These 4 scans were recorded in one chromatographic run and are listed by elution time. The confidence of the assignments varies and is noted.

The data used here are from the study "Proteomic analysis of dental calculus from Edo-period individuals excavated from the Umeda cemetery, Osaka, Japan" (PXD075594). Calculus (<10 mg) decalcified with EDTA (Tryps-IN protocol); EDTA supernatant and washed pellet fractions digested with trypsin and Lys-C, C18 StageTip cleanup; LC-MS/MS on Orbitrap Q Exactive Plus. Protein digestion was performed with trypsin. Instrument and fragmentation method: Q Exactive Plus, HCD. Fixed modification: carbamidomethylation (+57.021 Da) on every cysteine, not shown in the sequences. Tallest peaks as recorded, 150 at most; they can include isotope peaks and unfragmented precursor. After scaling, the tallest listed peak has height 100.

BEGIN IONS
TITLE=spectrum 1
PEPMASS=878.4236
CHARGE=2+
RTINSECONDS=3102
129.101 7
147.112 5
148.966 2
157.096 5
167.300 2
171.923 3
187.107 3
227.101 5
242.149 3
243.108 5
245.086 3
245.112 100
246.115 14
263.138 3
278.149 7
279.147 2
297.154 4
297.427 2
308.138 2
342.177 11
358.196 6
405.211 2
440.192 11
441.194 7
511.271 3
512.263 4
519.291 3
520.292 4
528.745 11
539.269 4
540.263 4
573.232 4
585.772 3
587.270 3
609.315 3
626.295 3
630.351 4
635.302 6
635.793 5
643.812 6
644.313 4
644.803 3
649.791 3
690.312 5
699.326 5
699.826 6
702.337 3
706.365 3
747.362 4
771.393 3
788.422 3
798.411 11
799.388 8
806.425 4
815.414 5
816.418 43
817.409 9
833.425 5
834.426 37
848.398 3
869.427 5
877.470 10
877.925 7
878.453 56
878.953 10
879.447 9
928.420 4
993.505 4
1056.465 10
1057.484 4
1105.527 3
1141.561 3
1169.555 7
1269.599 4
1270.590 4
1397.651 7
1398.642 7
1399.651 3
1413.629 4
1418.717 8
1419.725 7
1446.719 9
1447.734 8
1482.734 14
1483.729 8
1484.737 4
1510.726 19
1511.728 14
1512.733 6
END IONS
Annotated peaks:
- 245.11: y2
- 358.20: y3
- 157.10: b2
- 342.18: b4
- 993.51: b10
- 1269.60: b12
- 635.30: b12++
- 1397.65: b13
- 699.33: b13++
- 1510.73: b14
- 227.10: y2-H2O
- 649.79: y11-H2O++
- 626.30: b12-H2O++
- 690.31: b13-H2O++
- 747.36: b14-NH3++
- 129.10: a2
- 1482.73: a14
- 877.93: precursor++
- 243.11: GAN internal
- 246.12: y2 isotope
- 699.83: b13++ isotope
- 1398.64: b13 isotope
- 1399.65: b13 2nd isotope
- 1483.73: a14 isotope
- 1484.74: a14 2nd isotope
- 1511.73: b14 isotope
- 1512.73: b14 2nd isotope
Top hit: VGANPPTRAEM[+15.9949]EQLPE with an M+1 precursor
Estimated confidence: weak

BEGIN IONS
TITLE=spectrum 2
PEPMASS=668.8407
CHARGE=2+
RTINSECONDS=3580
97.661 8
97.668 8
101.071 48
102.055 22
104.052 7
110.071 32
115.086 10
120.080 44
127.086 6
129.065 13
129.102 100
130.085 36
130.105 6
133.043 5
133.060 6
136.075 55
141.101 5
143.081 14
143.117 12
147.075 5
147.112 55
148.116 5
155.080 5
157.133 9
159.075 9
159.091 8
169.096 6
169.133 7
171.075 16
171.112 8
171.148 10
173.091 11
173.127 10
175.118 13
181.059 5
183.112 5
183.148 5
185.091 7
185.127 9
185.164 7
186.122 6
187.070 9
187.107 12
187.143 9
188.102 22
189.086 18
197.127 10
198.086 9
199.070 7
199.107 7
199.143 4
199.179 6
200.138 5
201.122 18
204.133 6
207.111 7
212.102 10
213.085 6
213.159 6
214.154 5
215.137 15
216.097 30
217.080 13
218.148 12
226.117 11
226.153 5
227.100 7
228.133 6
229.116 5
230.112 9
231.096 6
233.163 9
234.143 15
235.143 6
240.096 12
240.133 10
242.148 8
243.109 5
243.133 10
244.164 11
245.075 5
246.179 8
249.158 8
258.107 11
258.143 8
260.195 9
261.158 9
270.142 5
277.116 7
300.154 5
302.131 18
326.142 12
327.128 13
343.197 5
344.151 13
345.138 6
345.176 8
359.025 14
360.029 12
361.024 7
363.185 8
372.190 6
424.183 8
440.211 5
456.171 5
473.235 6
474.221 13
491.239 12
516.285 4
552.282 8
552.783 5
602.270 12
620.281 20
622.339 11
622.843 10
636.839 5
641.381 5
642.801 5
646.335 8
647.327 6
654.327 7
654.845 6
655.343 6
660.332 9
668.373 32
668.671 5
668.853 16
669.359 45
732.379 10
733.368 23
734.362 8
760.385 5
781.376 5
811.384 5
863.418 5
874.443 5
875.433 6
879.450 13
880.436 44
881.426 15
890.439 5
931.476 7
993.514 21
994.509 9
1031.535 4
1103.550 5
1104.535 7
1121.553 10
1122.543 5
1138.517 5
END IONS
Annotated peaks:
- 147.11: y1
- 234.14: y2
- 363.19: y3
- 491.24: y4
- 620.28: y5
- 733.37: y6
- 880.44: y7
- 993.51: y8
- 216.10: b2
- 344.15: b3
- 129.10: y1-H2O
- 130.09: y1-NH3
- 345.18: y3-H2O
- 473.24: y4-H2O
- 474.22: y4-NH3
- 602.27: y5-H2O
- 302.13: y5-NH3++
- 863.42: y7-NH3
- 1104.54: y9-NH3
- 552.28: y9-H2O++
- 198.09: b2-H2O
- 199.07: b2-NH3
- 326.14: b3-H2O
- 327.13: b3-NH3
- 440.21: b4-NH3
- 188.10: a2
- 660.33: precursor-NH3++
- 343.20: TQL internal
- 345.14: QES internal
- 101.07: imm Q
- 102.06: imm E
- 120.08: imm F
- 130.11: y1-H2O isotope
- 148.12: y1 isotope
- 552.78: y9-H2O++ isotope
- 994.51: y8 isotope
Top hit: NTQLFIQ[+0.9840]QESK
Estimated confidence: strong

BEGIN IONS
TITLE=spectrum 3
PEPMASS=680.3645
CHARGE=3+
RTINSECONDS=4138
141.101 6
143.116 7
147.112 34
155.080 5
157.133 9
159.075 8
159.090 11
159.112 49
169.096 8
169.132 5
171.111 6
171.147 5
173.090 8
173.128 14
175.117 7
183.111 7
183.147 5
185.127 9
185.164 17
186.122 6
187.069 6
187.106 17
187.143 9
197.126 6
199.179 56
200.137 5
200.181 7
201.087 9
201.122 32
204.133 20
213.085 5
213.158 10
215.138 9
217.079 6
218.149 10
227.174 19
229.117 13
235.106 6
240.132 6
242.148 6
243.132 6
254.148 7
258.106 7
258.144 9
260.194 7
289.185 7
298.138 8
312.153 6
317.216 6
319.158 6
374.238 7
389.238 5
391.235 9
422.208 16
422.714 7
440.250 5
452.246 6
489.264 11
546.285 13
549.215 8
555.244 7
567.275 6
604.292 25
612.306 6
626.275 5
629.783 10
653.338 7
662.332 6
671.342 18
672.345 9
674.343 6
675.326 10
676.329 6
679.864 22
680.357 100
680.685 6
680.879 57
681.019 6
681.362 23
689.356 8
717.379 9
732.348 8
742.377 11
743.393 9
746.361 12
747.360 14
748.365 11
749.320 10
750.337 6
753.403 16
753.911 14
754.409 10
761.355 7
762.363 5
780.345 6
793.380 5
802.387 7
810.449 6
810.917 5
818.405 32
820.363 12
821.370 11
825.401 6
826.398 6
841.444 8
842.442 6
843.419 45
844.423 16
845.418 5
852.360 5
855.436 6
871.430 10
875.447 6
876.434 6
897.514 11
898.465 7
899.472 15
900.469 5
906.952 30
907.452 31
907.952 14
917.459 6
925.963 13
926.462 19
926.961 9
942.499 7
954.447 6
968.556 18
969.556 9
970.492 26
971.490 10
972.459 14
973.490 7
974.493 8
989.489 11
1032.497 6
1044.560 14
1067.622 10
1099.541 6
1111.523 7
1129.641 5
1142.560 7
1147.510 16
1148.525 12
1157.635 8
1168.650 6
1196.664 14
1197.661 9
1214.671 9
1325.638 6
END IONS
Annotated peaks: nothing assigned
Top hit: not identified

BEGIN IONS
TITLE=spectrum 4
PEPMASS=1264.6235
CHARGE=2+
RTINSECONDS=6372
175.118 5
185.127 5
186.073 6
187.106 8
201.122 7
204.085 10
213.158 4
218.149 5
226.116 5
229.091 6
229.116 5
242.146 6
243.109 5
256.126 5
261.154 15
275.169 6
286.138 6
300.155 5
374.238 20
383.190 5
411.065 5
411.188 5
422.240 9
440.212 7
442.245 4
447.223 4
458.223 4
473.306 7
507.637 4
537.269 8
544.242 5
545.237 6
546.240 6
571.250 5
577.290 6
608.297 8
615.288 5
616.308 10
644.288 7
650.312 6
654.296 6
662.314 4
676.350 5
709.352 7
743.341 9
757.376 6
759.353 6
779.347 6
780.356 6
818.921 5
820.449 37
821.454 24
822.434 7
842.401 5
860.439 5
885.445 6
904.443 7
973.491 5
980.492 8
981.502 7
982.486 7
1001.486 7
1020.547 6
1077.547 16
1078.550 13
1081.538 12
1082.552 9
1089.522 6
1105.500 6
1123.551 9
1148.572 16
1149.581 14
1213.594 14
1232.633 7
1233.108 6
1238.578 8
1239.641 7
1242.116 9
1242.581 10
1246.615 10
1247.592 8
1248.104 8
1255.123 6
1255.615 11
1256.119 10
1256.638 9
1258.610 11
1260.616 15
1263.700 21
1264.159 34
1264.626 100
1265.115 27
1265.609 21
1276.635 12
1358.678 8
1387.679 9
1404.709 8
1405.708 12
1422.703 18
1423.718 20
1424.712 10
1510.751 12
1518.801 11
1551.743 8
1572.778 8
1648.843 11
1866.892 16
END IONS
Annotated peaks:
- 261.15: y3
- 374.24: y4
- 473.31: y5
- 820.45: y8
- 1020.55: y10
- 1077.55: y11
- 1148.57: y12
- 1276.64: y13
- 1404.71: y14
- 1648.84: y16
- 779.35: b8
- 187.11: y2-NH3
- 1387.68: y14-NH3
- 286.14: b3-H2O
- 458.22: b5-H2O
- 1255.12: precursor-NH3++
- 447.22: PSYV internal
- 780.36: b8 isotope
- 821.45: y8 isotope
- 1078.55: y11 isotope
- 1149.58: y12 isotope
- 1255.62: precursor-NH3++ isotope
- 1256.12: precursor-NH3++ 2nd isotope
- 1405.71: y14 isotope
Top hit: TTTTAMTAVMLQQAGAEPSYVIGGK with an M+2 precursor
Estimated confidence: moderate
Other contenders: TTTTAMTAVMLQ[+0.9840]QAGAEPSYVIGGK with an M+1 precursor (very weak)
The 1 Da shift has two readings: isotope or deamidation.